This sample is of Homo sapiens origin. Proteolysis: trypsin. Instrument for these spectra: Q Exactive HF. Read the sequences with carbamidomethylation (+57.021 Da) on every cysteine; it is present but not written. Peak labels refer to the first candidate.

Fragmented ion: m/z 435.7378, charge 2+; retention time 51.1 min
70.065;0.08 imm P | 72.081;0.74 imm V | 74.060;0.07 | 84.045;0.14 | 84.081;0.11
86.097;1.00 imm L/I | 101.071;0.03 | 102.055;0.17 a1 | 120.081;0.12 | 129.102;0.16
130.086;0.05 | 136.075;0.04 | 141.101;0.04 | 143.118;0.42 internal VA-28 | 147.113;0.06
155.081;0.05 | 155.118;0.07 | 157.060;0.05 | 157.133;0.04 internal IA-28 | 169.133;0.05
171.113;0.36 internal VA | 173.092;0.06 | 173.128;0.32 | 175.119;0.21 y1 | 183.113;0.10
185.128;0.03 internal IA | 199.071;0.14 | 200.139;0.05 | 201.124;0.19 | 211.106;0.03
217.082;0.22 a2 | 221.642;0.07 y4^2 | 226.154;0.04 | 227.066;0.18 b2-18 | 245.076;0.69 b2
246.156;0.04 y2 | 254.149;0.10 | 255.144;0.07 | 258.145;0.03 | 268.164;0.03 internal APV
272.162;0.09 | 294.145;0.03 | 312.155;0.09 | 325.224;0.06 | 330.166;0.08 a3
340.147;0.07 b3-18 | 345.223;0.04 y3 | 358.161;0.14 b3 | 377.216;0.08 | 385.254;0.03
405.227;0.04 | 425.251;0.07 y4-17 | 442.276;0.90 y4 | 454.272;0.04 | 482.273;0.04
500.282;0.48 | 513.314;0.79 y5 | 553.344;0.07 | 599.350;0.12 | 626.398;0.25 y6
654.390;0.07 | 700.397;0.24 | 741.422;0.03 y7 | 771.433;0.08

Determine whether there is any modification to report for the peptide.
Yes, list acetylation on the N-terminus.

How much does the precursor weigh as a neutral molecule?
From (m/z − 1.00728) × 2 we get 869.461 Da.

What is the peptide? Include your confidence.
(+42.01)-SDIAPVAR
Certainty: 85%